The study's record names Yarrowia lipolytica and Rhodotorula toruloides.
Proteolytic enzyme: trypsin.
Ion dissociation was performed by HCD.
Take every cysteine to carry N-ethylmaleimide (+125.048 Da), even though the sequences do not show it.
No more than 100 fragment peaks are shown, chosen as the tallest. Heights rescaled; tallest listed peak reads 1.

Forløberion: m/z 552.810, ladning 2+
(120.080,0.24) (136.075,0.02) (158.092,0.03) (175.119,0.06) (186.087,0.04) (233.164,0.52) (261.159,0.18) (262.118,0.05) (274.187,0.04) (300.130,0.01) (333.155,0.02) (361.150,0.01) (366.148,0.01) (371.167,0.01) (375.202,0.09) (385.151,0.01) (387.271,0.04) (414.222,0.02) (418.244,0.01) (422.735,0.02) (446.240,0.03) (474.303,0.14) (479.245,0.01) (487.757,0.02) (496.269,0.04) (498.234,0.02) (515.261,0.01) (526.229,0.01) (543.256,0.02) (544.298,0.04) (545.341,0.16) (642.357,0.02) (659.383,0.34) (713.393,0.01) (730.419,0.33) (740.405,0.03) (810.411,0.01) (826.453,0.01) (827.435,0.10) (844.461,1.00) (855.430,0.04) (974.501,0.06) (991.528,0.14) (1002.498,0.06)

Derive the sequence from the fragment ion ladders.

For precursor m/z 552.810 and charge 2+: neutral mass 1103.605 Da.

y series, C-terminal end first, starting from the mass of water plus a proton (19.018):
y1 175.119: +156.101 = R
y2 274.187: +99.068 = V
y3 387.271: +113.084 = L/I
y4 474.303: +87.032 = S
y5 545.341: +71.038 = A
y6 659.383: +114.042 = N
y7 730.419: +71.036 = A
y8 844.461: +114.042 = N
y9 991.528: +147.067 = F
From the end of the y ladder to the whole peptide (MH+): 113.08 = L/I

b series | from N-terminus | start H+ (1.007):
b2 261.159: +260.152 = possibly F + L/I
b3 375.202: +114.043 = N
b4 446.240: +71.038 = A

The assignment is LFNANASIVR, and calculation gives its mass as 1103.609 Da. The mass differences alone cannot distinguish L from I.

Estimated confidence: confident
Fragment ions: [(120.080, "imm F"), (158.092, "y1-17"), (175.119, "y1"), (186.087, "internal-NA"), (233.164, "a2"), (261.159, "b2"), (262.118, "internal-FN"), (274.187, "y2"), (300.130, "internal-NAN"), (333.155, "internal-FNA"), (371.167, "internal-NANA"), (375.202, "b3"), (387.271, "y3"), (414.222, "y8-17^2"), (418.244, "a4"), (422.735, "y8^2"), (446.240, "b4"), (474.303, "y4"), (487.757, "y9-17^2"), (496.269, "y9^2"), (543.256, "b5-17"), (544.298, "p-17^2"), (545.341, "y5"), (642.357, "y6-17"), (659.383, "y6"), (713.393, "y7-17"), (730.419, "y7"), (826.453, "y8-18"), (827.435, "y8-17"), (844.461, "y8"), (974.501, "y9-17"), (991.528, "y9")]